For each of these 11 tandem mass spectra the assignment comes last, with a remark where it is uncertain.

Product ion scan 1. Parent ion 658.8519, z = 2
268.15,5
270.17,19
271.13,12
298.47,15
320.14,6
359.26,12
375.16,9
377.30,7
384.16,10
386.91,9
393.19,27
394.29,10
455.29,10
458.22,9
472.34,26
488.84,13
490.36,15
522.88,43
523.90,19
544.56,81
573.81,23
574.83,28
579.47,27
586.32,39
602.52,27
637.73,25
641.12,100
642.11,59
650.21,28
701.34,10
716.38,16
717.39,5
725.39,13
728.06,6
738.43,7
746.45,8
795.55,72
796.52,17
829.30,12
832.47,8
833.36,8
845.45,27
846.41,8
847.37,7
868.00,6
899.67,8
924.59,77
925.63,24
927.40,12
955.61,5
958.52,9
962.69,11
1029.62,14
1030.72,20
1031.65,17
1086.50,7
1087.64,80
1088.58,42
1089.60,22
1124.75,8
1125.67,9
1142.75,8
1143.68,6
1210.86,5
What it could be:
* TKYEH[+57.0215]ELALR: 0.50
* TKYE[+57.0215]HELALR: 0.20
* other: 0.30
The peaks do not settle the modification site.
Neutral mass: 1315.689 Da
Assignments under the best match: y8 2+ = 544.56 | y8 = 1087.64 | y7 = 924.59 | y6 = 795.55 | y8 iso1 = 1088.58 | b6 = 845.45 | b3 = 393.19 | y4 = 472.34 | y7 iso1 = 925.63 | y2-H2O = 270.17 | y6 iso1 = 796.52 | b5 = 716.38 | b8 = 1029.62 | y3 = 359.26 | b3 iso1 = 394.29 | b9-NH3 = 1125.67 | b7 = 958.52 | b9 = 1142.75 | b6 iso1 = 846.41 | b9-H2O = 1124.75 | b9 iso1 = 1143.68 | b5 iso1 = 717.39

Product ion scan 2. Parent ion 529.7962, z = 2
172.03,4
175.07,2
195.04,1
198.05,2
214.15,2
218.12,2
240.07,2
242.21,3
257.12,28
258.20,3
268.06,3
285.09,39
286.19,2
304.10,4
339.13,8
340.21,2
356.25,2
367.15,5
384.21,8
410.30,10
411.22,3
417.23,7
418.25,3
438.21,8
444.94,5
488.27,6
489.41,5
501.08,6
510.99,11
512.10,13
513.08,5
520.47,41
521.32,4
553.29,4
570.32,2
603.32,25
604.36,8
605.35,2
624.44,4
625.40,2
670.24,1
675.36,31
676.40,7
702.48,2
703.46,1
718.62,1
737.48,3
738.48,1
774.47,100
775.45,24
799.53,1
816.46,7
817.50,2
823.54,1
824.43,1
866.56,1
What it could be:
* [+57.0215]-NLVDAATVAK: 0.45
* other: 0.55
Neutral mass: 1057.578 Da
Assignments: y8 = 774.47 | p-H2O 2+ = 520.47 | b2 = 285.09 | y7 = 675.36 | a2 = 257.12 | y8 iso1 = 775.45 | b3 = 384.21 | y7 iso1 = 676.40 | b3-NH3 = 367.15 | b1 = 172.03 | b5-NH3 = 553.29 | y4 = 418.25 | b2-NH3 = 268.06 | b5 = 570.32 | y2 = 218.12

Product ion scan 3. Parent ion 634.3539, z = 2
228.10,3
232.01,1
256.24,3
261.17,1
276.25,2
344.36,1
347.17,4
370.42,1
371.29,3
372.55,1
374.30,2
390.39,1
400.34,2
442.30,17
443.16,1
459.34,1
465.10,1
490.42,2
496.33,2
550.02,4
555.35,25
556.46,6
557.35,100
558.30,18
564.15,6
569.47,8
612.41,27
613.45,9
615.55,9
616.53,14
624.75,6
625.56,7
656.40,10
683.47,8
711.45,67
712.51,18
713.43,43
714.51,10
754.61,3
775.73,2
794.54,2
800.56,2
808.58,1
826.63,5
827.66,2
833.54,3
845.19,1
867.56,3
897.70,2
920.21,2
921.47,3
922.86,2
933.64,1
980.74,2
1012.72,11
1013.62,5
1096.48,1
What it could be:
* [+57.0215]-VVDALGVPIDGR: 0.75
* other: 0.25
Neutral mass: 1266.693 Da
Assignments: y5 = 557.35 | b7 = 711.45 | y7 = 713.43 | b6 = 612.41 | b5 = 555.35 | y5 iso1 = 558.30 | b7 iso1 = 712.51 | b4 = 442.30 | y10 = 1012.72 | y7 iso1 = 714.51 | y6 = 656.40 | b6 iso1 = 613.45 | a7 = 683.47 | p-H2O 2+ = 625.56 | y8 = 826.63 | y10 iso1 = 1013.62 | y3 = 347.17 | a2 = 228.10 | b9 = 921.47 | b2 = 256.24 | b3 = 371.29 | y9 = 897.70 | y8 iso1 = 827.66 | b4 iso1 = 443.16

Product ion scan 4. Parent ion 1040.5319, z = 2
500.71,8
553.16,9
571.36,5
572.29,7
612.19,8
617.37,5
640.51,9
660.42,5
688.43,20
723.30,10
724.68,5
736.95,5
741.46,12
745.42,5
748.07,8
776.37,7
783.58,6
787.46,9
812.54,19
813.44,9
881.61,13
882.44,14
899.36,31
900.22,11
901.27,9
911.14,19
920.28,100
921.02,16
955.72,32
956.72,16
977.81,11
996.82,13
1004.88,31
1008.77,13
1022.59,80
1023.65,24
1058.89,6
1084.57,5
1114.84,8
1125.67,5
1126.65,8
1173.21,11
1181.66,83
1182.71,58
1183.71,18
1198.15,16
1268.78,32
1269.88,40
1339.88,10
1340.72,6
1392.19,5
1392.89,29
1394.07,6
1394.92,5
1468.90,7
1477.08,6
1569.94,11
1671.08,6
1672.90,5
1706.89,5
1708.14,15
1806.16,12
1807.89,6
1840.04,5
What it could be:
* [+57.0215]-ALPATTEASPEPAVADGAVQK: 0.70
* other: 0.30
Neutral mass: 2079.049 Da
Assignments: y19 2+ = 920.28 | y12 = 1181.66 | y12 iso1 = 1182.71 | y10 = 955.72 | y13 = 1268.78 | b9 = 899.36 | b14 = 1392.89 | y7 = 688.43 | b8 = 812.54 | y19-H2O 2+ = 911.14 | y10 iso1 = 956.72 | b9-H2O = 881.61 | b10 = 996.82 | b7 = 741.46 | b19 = 1806.16 | b9 iso1 = 900.22 | y16 = 1569.94 | b7-H2O = 723.30 | y14 = 1339.88 | y8 = 787.46 | b8 iso1 = 813.44 | y15 = 1468.90 | b14 iso1 = 1394.07 | y14 iso1 = 1340.72 | y17 = 1671.08 | b18 = 1706.89 | b11 = 1125.67 | y11 = 1084.57 | y6 = 617.37

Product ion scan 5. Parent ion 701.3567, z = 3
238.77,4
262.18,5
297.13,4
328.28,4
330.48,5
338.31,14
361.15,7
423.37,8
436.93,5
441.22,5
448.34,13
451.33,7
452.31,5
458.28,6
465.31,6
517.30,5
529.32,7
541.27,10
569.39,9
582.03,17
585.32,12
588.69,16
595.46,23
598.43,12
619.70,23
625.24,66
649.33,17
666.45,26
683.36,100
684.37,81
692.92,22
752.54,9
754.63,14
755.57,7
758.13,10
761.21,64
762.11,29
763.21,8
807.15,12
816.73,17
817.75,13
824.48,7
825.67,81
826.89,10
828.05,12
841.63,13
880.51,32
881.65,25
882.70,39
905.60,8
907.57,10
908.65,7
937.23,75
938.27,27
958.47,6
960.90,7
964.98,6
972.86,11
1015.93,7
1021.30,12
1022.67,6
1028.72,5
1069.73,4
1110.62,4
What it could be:
* ASAPNFLDLASIGDLFSVSR, carrying a sodium ion in place of a proton (+21.982 Da) at an undetermined site: 0.90
Neutral mass: 2101.048 Da
Assignments: b7-H2O = 683.36 | y17 2+ = 937.23 | y8 = 880.51 | y5 = 595.46 | b15 2+ = 754.63 | y4 = 448.34 | b16 2+ = 828.05 | y18 2+ = 972.86 | y10 2+ = 541.27 | y14 2+ = 758.13 | b5-H2O = 423.37 | y3 = 361.15 | b10 = 1022.67 | b5 = 441.22 | y2 = 262.18

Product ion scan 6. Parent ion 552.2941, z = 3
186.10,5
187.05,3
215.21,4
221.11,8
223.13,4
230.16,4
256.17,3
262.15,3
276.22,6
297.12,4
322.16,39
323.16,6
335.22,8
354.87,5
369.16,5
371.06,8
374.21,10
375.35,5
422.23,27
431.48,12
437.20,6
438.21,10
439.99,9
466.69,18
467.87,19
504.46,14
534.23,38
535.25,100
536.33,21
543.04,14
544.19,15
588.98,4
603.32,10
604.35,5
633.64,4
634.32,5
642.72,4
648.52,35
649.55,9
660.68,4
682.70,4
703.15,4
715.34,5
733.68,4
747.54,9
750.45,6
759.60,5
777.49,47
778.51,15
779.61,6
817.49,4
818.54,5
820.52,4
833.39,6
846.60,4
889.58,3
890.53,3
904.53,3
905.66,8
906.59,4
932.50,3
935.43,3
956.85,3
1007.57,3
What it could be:
* [+57.0215]-TSKTQFQEIISSTK: 0.55
* TSK[+57.0215]TQFQEIISSTK: 0.20
* other: 0.25
The peaks do not settle the modification site.
Neutral mass: 1653.860 Da
Assignments under the best match: y5 = 535.25 | y7 = 777.49 | y6 = 648.52 | y4 = 422.23 | y5 iso1 = 536.33 | y7 iso1 = 778.51 | b8 2+ = 504.46 | b3 = 374.21 | b5 = 603.32 | b7 2+ = 439.99 | y6 iso1 = 649.55 | y3 = 335.22 | b6 = 750.45 | b5 iso1 = 604.35 | y2-H2O = 230.16 | b8 = 1007.57

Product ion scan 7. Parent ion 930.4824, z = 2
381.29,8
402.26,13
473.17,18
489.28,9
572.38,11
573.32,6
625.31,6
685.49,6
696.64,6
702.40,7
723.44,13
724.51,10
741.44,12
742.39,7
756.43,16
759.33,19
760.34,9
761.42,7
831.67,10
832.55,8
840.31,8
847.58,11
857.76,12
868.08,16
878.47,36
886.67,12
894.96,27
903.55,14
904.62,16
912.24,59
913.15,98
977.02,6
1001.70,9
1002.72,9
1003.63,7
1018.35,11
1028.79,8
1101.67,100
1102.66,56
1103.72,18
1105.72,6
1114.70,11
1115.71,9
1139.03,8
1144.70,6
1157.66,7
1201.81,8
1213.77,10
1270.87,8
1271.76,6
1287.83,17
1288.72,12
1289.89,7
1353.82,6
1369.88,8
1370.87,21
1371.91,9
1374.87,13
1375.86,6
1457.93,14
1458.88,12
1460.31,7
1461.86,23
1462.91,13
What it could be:
* ELGVSSWPTFAIVGPN[+0.9840]GK: 0.90
Formula: C86H130N20O26; Bonds covered: 9 of 17; Neutral mass: 1858.950 Da
Assignments: y11 = 1101.67 | y11 iso1 = 1102.66 | y14 = 1461.86 | b7 = 759.33 | y5 = 473.17 | y12 = 1287.83 | y8 = 756.43 | y9 = 903.55 | y13 = 1374.87 | y14 iso1 = 1462.91 | b7-H2O = 741.44 | y6 = 572.38 | b7 iso1 = 760.34 | b4-H2O = 381.29 | b13-H2O = 1369.88 | b11-H2O = 1157.66 | y13 iso1 = 1375.86 | y7 = 685.49

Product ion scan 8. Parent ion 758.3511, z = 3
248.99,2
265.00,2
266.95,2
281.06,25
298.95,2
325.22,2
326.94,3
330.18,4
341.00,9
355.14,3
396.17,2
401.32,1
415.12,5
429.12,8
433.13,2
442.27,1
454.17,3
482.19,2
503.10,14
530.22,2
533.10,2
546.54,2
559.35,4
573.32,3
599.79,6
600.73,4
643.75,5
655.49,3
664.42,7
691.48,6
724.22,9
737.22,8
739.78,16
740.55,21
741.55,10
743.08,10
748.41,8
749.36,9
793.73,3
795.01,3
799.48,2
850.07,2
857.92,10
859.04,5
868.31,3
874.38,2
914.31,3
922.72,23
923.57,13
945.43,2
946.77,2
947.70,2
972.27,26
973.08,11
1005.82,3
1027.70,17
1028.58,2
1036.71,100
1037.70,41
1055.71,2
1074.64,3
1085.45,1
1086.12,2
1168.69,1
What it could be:
* TVEVEEEEEPKGEEVPEGEK with an M+1 precursor: 0.99
Formula: C95H150N22O42; Bonds covered: 6 of 19; Neutral mass: 2272.031 Da (M+1 peak)
Assignments: y18 2+ = 1036.71 | y17 2+ = 972.27 | y16 2+ = 922.72 | y18-H2O 2+ = 1027.70 | b4 = 429.12 | y12 2+ = 664.42 | y11 2+ = 599.79 | b3 = 330.18 | y5 = 559.35 | b9 = 1074.64 | b8 = 945.43

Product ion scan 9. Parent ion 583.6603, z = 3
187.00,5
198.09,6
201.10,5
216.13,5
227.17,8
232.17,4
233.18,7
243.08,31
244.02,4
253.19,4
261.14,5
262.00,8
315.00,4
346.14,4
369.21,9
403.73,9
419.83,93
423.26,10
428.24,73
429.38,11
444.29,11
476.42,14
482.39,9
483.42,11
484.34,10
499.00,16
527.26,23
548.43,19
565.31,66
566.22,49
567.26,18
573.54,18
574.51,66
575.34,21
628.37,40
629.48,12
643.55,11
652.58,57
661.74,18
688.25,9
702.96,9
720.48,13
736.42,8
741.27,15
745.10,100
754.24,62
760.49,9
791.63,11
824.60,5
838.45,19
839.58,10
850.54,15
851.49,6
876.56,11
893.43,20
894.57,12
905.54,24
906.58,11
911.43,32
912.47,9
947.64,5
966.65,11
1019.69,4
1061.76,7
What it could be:
* [+57.0215]-GQPVLNTGSPITVPVGR: 0.60
* other: 0.40
Neutral mass: 1747.959 Da
Assignments: y15-H2O 2+ = 745.10 | y8 2+ = 419.83 | y4 = 428.24 | y15 2+ = 754.24 | b13-H2O 2+ = 652.58 | y6 = 628.37 | b9 = 911.43 | b2 = 243.08 | y5 = 527.26 | b9-H2O = 893.43 | y8 = 838.45 | b9-H2O iso1 = 894.57 | y6 iso1 = 629.48 | y4 iso1 = 429.38 | y8 iso1 = 839.58 | b9 iso1 = 912.47 | b8-H2O 2+ = 403.73 | b8 = 824.60 | y2 = 232.17

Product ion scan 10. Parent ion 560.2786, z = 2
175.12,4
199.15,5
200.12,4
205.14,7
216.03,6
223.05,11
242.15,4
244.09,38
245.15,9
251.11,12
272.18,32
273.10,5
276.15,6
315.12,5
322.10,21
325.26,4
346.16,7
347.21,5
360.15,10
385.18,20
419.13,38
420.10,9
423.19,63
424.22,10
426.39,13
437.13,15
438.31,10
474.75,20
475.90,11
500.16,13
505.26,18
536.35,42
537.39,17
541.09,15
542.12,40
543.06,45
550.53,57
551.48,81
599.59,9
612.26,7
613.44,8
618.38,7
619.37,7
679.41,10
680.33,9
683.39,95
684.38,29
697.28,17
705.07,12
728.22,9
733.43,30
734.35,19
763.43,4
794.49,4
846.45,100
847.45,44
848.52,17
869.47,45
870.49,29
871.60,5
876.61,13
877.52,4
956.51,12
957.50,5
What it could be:
* YSE[+57.0215]FLTFR: 0.90
Formula: C53H74N12O15; Bonds covered: 7 of 7; Neutral mass: 1118.543 Da
Assignments: y5 = 683.39 | p-H2O 2+ = 551.48 | y3 = 423.19 | y6 = 869.47 | y4 = 536.35 | b3-H2O = 419.13 | y5 iso1 = 684.38 | y6 iso1 = 870.49 | y2 = 322.10 | b5 = 697.28 | y4 iso1 = 537.39 | b3 = 437.13 | y6-H2O 2+ = 426.39 | b2 = 251.11 | y7 = 956.51 | a2 = 223.05 | y3 iso1 = 424.22 | b3-H2O iso1 = 420.10 | y7 iso1 = 957.50 | y1 = 175.12

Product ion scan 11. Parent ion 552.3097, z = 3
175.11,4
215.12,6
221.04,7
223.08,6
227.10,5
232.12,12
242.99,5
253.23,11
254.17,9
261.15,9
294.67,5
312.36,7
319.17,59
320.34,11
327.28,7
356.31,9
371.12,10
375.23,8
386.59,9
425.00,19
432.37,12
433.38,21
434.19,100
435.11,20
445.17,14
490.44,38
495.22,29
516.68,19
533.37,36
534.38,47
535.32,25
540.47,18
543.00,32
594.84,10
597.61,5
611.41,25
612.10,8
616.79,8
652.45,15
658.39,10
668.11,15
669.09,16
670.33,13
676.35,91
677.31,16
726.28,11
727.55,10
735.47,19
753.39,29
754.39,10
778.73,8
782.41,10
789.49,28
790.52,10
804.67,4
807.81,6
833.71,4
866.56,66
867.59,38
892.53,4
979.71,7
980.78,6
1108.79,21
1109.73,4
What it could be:
* [+57.0215]-LRPDLTILELDSGR: 0.50
* LRPD[+57.0215]LTILELDSGR: 0.15
* other: 0.35
The peaks do not settle the modification site.
Neutral mass: 1653.907 Da
Assignments under the best match: y4 = 434.19 | y6 = 676.35 | b7 = 866.56 | y3 = 319.17 | b7 iso1 = 867.59 | b8 2+ = 490.44 | b6 = 753.39 | y7 = 789.49 | b10 2+ = 611.41 | b9 = 1108.79 | y4 iso1 = 435.11 | b7-H2O 2+ = 425.00 | b6-H2O = 735.47 | b11 2+ = 669.09 | y6 iso1 = 677.31 | b5 = 652.45 | y2 = 232.12 | b6 iso1 = 754.39 | y7 iso1 = 790.52 | y6-H2O = 658.39 | y11 2+ = 616.79 | b8 = 979.71 | b2 = 327.28 | y2-NH3 = 215.12 | b9 iso1 = 1109.73 | y1 = 175.11

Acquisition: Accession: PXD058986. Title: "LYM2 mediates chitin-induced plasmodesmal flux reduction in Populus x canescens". Sample source (organism): Populus tremula x Populus alba. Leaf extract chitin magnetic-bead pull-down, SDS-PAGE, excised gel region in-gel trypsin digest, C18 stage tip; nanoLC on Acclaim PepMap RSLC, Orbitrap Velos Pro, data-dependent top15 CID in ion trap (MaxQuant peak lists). Proteins were proteolysed with trypsin. MS used: LTQ Orbitrap Velos. The fragment scans are low resolution (about ±0.5 m/z).